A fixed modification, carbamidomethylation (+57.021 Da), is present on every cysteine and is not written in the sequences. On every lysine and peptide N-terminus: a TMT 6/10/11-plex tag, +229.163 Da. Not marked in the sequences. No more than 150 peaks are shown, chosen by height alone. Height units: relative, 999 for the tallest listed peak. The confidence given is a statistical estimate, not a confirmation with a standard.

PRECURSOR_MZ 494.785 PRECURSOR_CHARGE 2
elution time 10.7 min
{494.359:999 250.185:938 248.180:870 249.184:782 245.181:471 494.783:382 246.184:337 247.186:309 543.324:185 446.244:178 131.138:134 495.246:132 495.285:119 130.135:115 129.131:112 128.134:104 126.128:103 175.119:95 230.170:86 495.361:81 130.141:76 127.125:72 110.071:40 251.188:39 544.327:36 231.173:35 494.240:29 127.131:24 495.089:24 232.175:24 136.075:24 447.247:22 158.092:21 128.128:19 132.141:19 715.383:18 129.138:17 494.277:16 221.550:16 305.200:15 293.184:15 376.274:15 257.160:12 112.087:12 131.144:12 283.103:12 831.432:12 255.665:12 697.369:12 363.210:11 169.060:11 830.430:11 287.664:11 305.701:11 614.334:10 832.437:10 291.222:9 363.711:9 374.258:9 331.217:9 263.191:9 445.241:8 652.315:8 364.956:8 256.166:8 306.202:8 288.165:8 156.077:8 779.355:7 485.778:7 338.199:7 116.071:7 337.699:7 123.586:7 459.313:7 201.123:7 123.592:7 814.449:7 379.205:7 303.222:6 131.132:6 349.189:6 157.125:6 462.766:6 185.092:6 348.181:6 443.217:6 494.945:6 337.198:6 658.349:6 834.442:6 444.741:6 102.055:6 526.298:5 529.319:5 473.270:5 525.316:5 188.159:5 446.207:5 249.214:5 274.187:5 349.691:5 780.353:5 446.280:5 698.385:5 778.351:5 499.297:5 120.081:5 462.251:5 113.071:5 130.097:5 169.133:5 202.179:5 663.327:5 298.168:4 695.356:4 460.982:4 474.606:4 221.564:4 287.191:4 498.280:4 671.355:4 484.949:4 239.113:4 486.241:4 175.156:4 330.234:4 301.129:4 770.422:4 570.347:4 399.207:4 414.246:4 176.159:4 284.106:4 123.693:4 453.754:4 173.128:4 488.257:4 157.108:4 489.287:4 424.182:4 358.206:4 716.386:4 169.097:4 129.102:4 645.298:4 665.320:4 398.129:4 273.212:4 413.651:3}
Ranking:
#1 TDPATVR	very high, 99%
Molecular formula: C39[13C]4H74N11[15N]O14; Theoretical neutral mass: 987.5552 Da; Explained intensity: 25%; Bonds covered: 5 of 6; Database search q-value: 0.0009; Measured neutral mass: 987.555 Da
Matched peaks:
mz,ion
175.119,y1+
274.187,y2+
543.324,y5+
658.349,y6+
331.217,b1+
446.244,b2+
614.334,b4+
715.383,b5+
814.449,b6+
157.108,y1-H2O+
158.092,y1-NH3+
257.160,y2-NH3+
358.206,y3-NH3+
525.316,y5-H2O+
526.298,y5-NH3+
697.369,b5-H2O+
303.222,a1+
485.778,prec-H2O++
494.783,prec++
112.087,Imm-R-NH3
230.170,whole tag
126.128,reporter
127.125,reporter
127.131,reporter
128.128,reporter
128.134,reporter
129.131,reporter
129.138,reporter
130.135,reporter
130.141,reporter
131.132,reporter
131.138,reporter
131.144,reporter
132.141,reporter isotope
231.173,whole tag isotope
447.247,b2+ isotope
544.327,y5+ isotope
716.386,b5+ isotope

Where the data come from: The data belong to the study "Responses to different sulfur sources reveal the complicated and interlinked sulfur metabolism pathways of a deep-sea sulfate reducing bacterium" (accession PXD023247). Sample: Oceanidesulfovibrio marinus. Conditions of this sample: run type: fraction series; strain: CS1; material: cells. The peptides come from proteins digested with trypsin. Mass spectrometer Q Exactive Plus, fragmentation HCD.